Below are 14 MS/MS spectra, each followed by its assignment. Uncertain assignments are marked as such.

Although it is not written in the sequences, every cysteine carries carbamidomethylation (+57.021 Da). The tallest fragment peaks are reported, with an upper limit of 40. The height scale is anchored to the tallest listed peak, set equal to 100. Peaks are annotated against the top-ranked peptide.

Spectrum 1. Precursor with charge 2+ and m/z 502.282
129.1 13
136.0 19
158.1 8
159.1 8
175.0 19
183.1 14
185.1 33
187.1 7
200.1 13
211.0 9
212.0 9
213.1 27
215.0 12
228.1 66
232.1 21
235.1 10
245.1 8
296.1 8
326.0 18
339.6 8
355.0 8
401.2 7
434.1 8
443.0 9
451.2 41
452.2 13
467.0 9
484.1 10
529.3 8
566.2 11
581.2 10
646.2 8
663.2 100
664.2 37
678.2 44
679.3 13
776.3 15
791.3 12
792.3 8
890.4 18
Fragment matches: 136.0 -> imm. Y, 158.1 -> y1-NH3, 175.0 -> y1, 200.1 -> a2, 211.0 -> b2-NH3, 228.1 -> b2, 434.1 -> y3-NH3, 451.2 -> y3, 452.2 -> y3 iso1, 566.2 -> y4, 646.2 -> y5-NH3, 663.2 -> y5, 664.2 -> y5 iso1, 776.3 -> y6, 890.4 -> y7
Hits:
* INIPDIYR 0.99

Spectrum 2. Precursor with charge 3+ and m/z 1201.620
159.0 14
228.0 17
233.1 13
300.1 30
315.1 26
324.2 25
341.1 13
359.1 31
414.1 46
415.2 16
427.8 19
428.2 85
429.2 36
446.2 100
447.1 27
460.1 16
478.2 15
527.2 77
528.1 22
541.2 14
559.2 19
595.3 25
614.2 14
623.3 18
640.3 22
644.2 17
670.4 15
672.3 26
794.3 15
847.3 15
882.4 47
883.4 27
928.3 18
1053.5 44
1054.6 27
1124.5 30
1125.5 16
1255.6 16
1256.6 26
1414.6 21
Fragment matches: 159.0 -> imm. W, 300.1 -> b2, 341.1 -> y3-H2O, 359.1 -> y3, 428.2 -> b3, 446.2 -> y4, 447.1 -> y4 iso1, 527.2 -> b4, 528.1 -> b4 iso1, 541.2 -> y5-H2O, 559.2 -> y5, 623.3 -> b5-NH3, 640.3 -> b5, 672.3 -> y6, 882.4 -> y8, 883.4 -> y8 iso1, 1053.5 -> y10, 1054.6 -> y10 iso1, 1124.5 -> y11, 1125.5 -> y11 iso1, 1255.6 -> y12
Hits:
* IWQVLPLGPTGFGNSPYQAYSAMAGNPLLISPDK 0.90

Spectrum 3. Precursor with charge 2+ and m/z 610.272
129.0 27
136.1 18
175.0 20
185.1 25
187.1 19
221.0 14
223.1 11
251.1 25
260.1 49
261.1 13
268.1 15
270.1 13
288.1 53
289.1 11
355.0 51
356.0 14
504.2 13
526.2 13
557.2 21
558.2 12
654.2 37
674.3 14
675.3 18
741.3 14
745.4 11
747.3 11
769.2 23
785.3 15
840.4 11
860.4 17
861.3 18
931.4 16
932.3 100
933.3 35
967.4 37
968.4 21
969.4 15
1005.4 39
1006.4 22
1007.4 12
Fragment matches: 136.1 -> imm. Y, 175.0 -> y1, 260.1 -> a2, 270.1 -> b2-H2O, 288.1 -> b2, 526.2 -> y4, 654.2 -> y5, 769.2 -> y6, 932.3 -> y7, 933.3 -> y7 iso1
Hits:
* TWYDQSTYR 0.99

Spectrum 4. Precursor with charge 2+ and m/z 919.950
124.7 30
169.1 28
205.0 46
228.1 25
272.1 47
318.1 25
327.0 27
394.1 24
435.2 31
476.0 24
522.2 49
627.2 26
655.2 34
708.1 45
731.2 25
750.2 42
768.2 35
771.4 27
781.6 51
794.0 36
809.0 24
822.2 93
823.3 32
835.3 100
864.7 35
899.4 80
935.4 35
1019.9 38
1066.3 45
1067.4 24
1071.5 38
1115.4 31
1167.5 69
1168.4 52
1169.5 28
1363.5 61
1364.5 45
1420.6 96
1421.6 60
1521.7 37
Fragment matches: 205.0 -> b2, 272.1 -> y2, 318.1 -> b3, 435.2 -> y3, 476.0 -> b5, 522.2 -> y4, 708.1 -> y5, 809.0 -> y14-H2O 2+, 822.2 -> y6, 823.3 -> y6 iso1, 935.4 -> y7, 1066.3 -> y8, 1067.4 -> y8 iso1, 1167.5 -> y9, 1168.4 -> y9 iso1, 1363.5 -> y11, 1364.5 -> y11 iso1, 1420.6 -> y12, 1421.6 -> y12 iso1, 1521.7 -> y13
Hits:
* GM(+15.99)LTGPVTMLNWSYPR 0.99

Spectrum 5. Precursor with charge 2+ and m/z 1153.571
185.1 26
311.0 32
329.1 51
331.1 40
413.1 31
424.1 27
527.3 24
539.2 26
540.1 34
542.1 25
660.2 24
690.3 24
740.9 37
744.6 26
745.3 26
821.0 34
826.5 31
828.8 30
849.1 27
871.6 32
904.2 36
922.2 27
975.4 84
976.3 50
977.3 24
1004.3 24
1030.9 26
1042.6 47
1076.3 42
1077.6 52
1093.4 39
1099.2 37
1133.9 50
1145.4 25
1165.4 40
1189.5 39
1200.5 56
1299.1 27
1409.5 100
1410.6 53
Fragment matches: 185.1 -> a2, 331.1 -> y3, 539.2 -> y10 2+, 660.2 -> y6, 975.4 -> y9, 976.3 -> y9 iso1, 1076.3 -> y10, 1145.4 -> precursor-NH3 2+, 1189.5 -> y11, 1409.5 -> y13, 1410.6 -> y13 iso1
Hits:
* IVEQALQDGYLTPSMEAEVGR 0.90

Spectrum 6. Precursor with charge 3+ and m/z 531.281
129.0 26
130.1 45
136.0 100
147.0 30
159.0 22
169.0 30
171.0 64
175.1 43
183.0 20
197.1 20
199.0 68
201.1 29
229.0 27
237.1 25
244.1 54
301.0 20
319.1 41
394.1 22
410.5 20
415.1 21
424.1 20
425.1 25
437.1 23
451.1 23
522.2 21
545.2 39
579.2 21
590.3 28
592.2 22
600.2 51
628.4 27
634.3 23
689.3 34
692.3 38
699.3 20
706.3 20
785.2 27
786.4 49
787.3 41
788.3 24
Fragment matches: 129.0 -> y1-H2O, 147.0 -> y1, 171.0 -> a2, 199.0 -> b2, 201.1 -> y2-NH3, 319.1 -> y3, 394.1 -> b7 2+ or y7-H2O 2+, 424.1 -> b4-H2O, 425.1 -> b4-NH3, 451.1 -> b8 2+, 545.2 -> y5, 628.4 -> b11-H2O 2+, 692.3 -> y6
Hits:
* VVNESEELM(+15.99)IITAK 0.90

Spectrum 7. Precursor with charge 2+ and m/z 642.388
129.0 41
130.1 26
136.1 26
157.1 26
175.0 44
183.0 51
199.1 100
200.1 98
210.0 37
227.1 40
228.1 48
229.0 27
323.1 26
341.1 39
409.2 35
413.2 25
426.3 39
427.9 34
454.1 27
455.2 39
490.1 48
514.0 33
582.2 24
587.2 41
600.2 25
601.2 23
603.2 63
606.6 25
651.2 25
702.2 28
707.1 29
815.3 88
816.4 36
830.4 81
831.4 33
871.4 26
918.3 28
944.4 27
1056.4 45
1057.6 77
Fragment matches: 129.0 -> y1-H2O, 210.0 -> b2-H2O, 228.1 -> b2, 323.1 -> b3-H2O, 341.1 -> b3, 454.1 -> b4, 490.1 -> y5, 603.2 -> y6, 830.4 -> y8, 831.4 -> y8 iso1, 1056.4 -> y10
Hits:
* QVLINLLSNAAK 0.70
* QVILNLLSNAAK 0.20
The sequence fits with Ile and with Leu.

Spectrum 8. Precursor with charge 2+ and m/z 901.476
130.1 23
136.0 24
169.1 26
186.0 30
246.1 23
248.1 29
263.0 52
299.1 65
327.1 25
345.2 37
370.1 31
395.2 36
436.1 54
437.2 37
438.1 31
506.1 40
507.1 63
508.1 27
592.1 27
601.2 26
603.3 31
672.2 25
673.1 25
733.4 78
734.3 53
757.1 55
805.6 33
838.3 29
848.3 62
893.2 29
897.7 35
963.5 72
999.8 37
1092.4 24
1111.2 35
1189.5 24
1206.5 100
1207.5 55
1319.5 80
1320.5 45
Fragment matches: 169.1 -> b2-NH3, 186.0 -> b2, 246.1 -> y2, 299.1 -> b3, 327.1 -> y3-H2O, 345.2 -> y3, 370.1 -> b4, 733.4 -> y7, 848.3 -> y8, 963.5 -> y9, 1092.4 -> y10, 1189.5 -> y11-NH3, 1206.5 -> y11, 1207.5 -> y11 iso1, 1319.5 -> y12, 1320.5 -> y12 iso1
Hits:
* GQLALLNEDDGFAIVAR 0.99

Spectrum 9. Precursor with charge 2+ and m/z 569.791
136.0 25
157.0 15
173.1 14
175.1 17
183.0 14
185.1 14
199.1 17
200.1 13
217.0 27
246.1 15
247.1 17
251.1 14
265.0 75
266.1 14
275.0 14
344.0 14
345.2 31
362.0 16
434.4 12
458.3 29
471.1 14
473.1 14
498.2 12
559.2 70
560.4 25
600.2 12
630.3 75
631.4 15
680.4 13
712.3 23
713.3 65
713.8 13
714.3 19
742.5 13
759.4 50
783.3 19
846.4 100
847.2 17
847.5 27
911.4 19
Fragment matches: 136.0 -> imm. Y, 157.0 -> y1-H2O, 175.1 -> y1, 246.1 -> y2, 265.0 -> a2, 275.0 -> b2-H2O, 345.2 -> y3, 362.0 -> b3-H2O, 458.3 -> y4, 559.2 -> y5, 560.4 -> y5 iso1, 630.3 -> y6, 631.4 -> y6 iso1, 759.4 -> y7, 846.4 -> y8
Hits:
* EYSEATIVAR 0.99

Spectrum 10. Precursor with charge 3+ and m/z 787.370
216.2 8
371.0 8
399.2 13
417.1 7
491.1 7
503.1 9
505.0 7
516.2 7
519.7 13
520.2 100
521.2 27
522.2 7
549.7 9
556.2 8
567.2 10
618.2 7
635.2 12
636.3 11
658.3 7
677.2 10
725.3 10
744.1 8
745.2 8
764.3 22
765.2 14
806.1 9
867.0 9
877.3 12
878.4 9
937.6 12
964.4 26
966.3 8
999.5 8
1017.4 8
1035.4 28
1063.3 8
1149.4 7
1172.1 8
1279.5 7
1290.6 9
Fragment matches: 503.1 -> y4-NH3, 505.0 -> b4-H2O, 520.2 -> y4, 521.2 -> y4 iso1, 618.2 -> y5-NH3, 635.2 -> y5, 764.3 -> y6, 765.2 -> y6 iso1, 867.0 -> y15-H2O 2+, 877.3 -> y7, 964.4 -> y8, 1017.4 -> y9-H2O, 1035.4 -> y9, 1063.3 -> b9-H2O, 1279.5 -> y11
Hits:
* EETYSTIQEMLASLEDPFTR 0.90

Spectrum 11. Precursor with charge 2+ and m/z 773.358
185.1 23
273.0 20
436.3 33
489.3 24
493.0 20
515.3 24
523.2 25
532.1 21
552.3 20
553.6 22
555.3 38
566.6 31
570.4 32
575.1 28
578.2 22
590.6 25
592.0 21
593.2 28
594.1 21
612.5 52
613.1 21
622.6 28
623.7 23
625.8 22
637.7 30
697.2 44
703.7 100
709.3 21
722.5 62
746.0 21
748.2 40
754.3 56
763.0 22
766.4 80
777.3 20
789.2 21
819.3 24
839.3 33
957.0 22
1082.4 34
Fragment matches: 273.0 -> a4, 839.3 -> y7, 1082.4 -> y10
Hits:
* GGGEYGEGWHQAGIK 0.90

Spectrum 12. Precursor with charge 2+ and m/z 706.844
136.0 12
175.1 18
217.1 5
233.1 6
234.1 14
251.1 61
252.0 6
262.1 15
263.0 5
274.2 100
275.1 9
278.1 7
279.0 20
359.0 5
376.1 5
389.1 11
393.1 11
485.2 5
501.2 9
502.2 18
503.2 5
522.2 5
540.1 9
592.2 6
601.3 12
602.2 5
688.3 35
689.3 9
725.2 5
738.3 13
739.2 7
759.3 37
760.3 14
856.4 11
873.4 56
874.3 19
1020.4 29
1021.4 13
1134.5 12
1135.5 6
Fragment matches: 136.0 -> imm. Y, 175.1 -> y1, 251.1 -> a2, 274.2 -> y2, 279.0 -> b2, 376.1 -> b3-NH3, 389.1 -> y3, 393.1 -> b3, 485.2 -> y4-NH3, 502.2 -> y4, 503.2 -> y4 iso1, 522.2 -> b4-H2O, 540.1 -> b4, 601.3 -> y5, 602.2 -> y5 iso1, 688.3 -> y6, 689.3 -> y6 iso1, 725.2 -> b6, 759.3 -> y7, 760.3 -> y7 iso1, 856.4 -> y8-NH3, 873.4 -> y8, 874.3 -> y8 iso1, 1020.4 -> y9, 1021.4 -> y9 iso1, 1134.5 -> y10, 1135.5 -> y10 iso1
Hits:
* DYNFNASVIDVR 0.99

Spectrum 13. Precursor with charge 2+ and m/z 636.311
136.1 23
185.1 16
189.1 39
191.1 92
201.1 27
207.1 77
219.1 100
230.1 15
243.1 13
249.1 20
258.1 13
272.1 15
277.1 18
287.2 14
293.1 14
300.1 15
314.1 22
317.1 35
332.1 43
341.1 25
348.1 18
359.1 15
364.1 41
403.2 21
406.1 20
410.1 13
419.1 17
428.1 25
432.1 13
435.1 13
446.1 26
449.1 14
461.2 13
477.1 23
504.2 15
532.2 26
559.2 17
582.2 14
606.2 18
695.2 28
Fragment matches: 136.1 -> imm. Y, 191.1 -> a2, 201.1 -> b2-H2O, 207.1 -> y2, 219.1 -> b2, 314.1 -> b3-H2O, 332.1 -> b3, 403.2 -> b4, 446.1 -> y5-H2O, 504.2 -> a5, 532.2 -> b5, 559.2 -> y6-H2O, 695.2 -> b6
Hits:
* AFIAEYIEGATS 0.99

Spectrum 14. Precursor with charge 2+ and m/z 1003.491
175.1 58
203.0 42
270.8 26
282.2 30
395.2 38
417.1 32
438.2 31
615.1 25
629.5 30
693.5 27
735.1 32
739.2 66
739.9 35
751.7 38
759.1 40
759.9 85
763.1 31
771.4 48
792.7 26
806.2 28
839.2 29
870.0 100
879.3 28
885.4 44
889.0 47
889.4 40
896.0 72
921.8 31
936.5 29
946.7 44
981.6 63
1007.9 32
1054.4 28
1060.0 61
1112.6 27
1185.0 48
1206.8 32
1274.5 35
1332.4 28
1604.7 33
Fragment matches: 175.1 -> a2, 203.0 -> b2, 395.2 -> y3, 739.2 -> y6, 771.4 -> b10-H2O, 936.5 -> y8-NH3, 1054.4 -> y9, 1274.5 -> y11
Hits:
* MAISGGSAGGYTTLCALTFK 0.90

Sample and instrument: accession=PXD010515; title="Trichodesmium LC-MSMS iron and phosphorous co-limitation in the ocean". The sample under study is from Trichodesmium erythraeum IMS101. Trichodesmium erythraeum IMS101 was grown under replete, iron-limited, phosphorus-limited and Fe/P co-limited conditions. Cell lines had been selected under 380 or 750 ppm CO2 for about 7 years. The study compares label-free proteomes across nutrient and CO2 treatments with three biological replicates each. Recorded for this sample: strain: IMS101. The peptides result from digestion with trypsin. MS instrument: Orbitrap Fusion. Fragment masses are of low resolution, good to about 0.5 m/z.